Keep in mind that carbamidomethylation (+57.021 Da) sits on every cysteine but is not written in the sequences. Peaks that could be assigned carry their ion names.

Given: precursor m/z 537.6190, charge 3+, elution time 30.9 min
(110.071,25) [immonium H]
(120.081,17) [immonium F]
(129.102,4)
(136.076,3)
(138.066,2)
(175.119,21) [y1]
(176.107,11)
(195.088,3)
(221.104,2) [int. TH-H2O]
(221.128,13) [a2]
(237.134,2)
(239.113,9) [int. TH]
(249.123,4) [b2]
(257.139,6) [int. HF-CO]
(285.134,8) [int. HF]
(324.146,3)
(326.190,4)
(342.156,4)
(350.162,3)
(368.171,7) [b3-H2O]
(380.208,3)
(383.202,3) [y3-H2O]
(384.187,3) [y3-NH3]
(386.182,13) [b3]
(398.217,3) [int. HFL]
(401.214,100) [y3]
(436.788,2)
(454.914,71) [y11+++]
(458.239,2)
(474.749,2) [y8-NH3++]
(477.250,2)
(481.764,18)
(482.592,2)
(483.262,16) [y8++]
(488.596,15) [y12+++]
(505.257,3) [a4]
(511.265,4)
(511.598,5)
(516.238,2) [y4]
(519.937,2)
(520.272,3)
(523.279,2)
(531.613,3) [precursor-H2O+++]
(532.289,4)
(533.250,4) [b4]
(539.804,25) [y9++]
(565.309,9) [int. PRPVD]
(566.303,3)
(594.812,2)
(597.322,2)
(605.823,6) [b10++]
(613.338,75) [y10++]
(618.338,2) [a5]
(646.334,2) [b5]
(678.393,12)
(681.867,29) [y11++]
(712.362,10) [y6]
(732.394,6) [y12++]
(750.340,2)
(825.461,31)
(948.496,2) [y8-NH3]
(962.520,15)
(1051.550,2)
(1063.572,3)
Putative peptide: FTHFLPRPVDPER, 0.99
Molecular formula: C75H111N21O19
Calculated mass: 1609.8365 Da
Precursor mass error: -0.8 ppm
Bonds covered: 9 of 12
Precursor neutral mass: 1609.835 Da
Order taken from the database: P6-R7, P8-V9, P11-E12

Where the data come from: Experimental condition: run type: standard. Acquired with HCD fragmentation. These are synthetic peptides, not a digest.